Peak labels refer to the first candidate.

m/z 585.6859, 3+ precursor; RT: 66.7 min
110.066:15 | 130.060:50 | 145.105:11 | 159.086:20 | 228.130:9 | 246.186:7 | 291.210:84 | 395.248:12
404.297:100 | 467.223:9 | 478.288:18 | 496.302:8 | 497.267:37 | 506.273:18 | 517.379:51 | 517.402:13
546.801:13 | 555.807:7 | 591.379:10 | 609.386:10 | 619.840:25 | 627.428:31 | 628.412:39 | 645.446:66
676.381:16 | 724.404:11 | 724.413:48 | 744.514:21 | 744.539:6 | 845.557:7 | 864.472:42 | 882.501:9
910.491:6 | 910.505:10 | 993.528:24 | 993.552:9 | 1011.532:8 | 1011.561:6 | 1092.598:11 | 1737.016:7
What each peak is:
291.210: y1
395.248: b2
404.297: y2
467.223: internal-HTID
478.288: b3-18
496.302: b3
497.267: b7-18(2+)
506.273: b7(2+)
517.379: y3
546.801: b8-18(2+)
555.807: b8(2+)
591.379: b4-18
609.386: b4
619.840: b9(2+)
627.428: y4-18
628.412: y4-17
645.446: y4
676.381: b10(2+)
724.404: b11-17(2+)
724.413: b5
744.514: y5
845.557: y6
882.501: a6
910.491: b6
993.528: b7-18
1011.532: b7
1092.598: b8-18
Rank 1: (+144.10)-IHTIDWTVQLLK(+144.10) (0.99)
Mods: an iTRAQ 4-plex tag on the N-terminus and an iTRAQ 4-plex tag on K12
Monoisotopic mass: 1754.0334 Da
Bonds covered: 10 of 11
Precursor neutral mass: 1754.036 Da

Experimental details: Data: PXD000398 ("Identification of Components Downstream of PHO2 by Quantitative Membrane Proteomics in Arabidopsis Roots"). The sample was sourced from Arabidopsis thaliana. The study searched for proteins downstream of the ubiquitin-conjugating enzyme PHO2 in Arabidopsis roots. It used iTRAQ-labelled quantitative membrane proteomics, comparing wild type and the pho2 mutant under two phosphate growth conditions, with SCX-fractionated replicate sets. The protease used was trypsin. Acquisition instrument: TripleTOF 5600.